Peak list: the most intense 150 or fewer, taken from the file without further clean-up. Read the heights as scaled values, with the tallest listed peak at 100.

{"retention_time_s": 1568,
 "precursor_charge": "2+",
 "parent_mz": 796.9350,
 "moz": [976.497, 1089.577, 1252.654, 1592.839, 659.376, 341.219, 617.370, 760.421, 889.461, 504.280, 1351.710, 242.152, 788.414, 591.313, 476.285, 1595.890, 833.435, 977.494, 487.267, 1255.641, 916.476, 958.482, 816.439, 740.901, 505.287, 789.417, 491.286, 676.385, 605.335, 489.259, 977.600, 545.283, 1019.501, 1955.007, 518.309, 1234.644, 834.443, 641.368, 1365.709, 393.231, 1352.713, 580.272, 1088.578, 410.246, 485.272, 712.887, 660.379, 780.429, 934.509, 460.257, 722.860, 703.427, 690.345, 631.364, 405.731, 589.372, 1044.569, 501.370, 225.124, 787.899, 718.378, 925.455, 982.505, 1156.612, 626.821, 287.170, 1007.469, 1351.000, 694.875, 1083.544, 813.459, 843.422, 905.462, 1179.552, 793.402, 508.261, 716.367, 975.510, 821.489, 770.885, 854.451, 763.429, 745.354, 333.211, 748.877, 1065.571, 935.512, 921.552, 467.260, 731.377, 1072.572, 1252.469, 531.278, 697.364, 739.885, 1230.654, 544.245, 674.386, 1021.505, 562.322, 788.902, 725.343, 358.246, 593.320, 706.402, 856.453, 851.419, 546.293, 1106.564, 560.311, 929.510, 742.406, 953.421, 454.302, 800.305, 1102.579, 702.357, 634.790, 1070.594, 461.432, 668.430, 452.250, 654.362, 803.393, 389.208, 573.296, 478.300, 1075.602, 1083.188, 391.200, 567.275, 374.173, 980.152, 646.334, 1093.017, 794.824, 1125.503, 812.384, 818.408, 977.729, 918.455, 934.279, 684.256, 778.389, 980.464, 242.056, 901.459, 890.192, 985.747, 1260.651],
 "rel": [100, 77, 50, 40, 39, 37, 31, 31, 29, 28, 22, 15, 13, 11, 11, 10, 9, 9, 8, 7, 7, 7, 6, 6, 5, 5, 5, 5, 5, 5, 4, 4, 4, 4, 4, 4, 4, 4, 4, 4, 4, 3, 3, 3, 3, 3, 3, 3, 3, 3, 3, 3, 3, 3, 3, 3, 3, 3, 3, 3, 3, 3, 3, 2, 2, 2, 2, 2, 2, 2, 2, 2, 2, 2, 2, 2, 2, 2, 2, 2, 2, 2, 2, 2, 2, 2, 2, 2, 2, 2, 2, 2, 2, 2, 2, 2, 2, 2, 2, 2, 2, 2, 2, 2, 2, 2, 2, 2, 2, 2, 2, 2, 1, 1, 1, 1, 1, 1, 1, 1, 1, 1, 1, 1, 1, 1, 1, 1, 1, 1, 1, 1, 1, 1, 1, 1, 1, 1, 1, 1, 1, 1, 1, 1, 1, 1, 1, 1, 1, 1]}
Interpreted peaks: y(3)+ at 333.21; y(5)+ at 491.29; y(6)+ at 562.32; y(7)+ at 659.38; y(8)+ at 760.42; y(9)+ at 889.46; y(10)+ at 976.50; y(11)+ at 1089.58; y(11)++ at 545.28; y(12)+ at 1252.65; y(12)++ at 626.82; y(13)+ at 1351.71; b(2)+ at 242.15; b(3)+ at 341.22; b(4)+ at 504.28; b(5)+ at 617.37; b(7)+ at 833.44; b(10)+ at 1102.58; b(12)+ at 1260.65; y(7)-H2O+ at 641.37; y(8)-H2O+ at 742.41; y(10)-H2O+ at 958.48; y(11)-NH3+ at 1072.57; y(12)-H2O+ at 1234.64; y(14)-H2O++ at 731.38; b(2)-NH3+ at 225.12; b(8)-H2O+ at 916.48; a(4)+ at 476.29; a(5)+ at 589.37; prec-NH3++ at 788.41; int. QVY at 391.20; b(4)+ isotope at 505.29; y(7)+ isotope at 660.38; b(7)+ isotope at 834.44; y(10)+ isotope at 977.49; y(13)+ isotope at 1352.71
Putative peptide: LQVYISQ(deam)TPAGTSVK
Estimated confidence: confident
Not ruled out: -
Formula: C71H117N17O24
Explained intensity: 65%
Bond coverage: 10 of 14
Observed mass: 1591.855 Da

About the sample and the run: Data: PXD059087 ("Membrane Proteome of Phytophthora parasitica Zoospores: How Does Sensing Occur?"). This sample is of Phytophthora nicotianae origin. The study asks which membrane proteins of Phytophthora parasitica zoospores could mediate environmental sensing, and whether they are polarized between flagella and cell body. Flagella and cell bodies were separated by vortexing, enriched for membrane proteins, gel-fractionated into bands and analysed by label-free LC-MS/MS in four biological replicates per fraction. Conditions of this sample: material: zoospore flagella membrane fraction; time: zoospore stage; medium: V8 liquid medium, then 2% water agar for 7 days, zoospores released in water; extract: membrane-enriched (Mem-PER), SDS-PAGE gel band in-gel tryptic digest. Digestion was done with trypsin. The instrument in this experiment was timsTOF Pro.